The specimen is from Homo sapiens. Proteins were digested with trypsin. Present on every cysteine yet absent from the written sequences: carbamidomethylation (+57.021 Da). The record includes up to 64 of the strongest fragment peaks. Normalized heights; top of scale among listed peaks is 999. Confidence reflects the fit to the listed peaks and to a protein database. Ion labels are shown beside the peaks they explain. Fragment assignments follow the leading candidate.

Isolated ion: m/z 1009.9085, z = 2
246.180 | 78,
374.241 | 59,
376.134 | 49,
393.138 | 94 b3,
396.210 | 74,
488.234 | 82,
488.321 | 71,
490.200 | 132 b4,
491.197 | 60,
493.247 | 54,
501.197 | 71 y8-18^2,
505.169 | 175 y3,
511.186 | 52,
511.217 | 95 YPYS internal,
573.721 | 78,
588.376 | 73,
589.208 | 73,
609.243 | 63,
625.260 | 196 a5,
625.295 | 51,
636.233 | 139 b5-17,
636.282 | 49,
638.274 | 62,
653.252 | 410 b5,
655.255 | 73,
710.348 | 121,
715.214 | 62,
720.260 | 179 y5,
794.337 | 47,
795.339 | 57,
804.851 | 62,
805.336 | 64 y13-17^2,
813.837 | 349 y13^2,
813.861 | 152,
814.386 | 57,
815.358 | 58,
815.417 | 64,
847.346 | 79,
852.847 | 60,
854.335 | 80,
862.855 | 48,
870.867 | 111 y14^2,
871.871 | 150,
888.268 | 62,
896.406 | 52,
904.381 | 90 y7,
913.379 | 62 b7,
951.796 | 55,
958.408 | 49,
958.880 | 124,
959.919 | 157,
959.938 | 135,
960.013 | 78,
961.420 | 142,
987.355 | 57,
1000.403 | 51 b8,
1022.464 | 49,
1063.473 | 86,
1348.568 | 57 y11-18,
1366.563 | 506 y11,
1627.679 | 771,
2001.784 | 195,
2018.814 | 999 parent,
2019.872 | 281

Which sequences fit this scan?
DYNPYPYSDAINTY[+79.9663]DK (very strong, 99%)

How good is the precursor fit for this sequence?
Against the calculated m/z of 1009.9064, the error is +2.1 ppm.

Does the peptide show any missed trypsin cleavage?
None were missed.

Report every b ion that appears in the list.
b3, b4, b5, b7 and b8.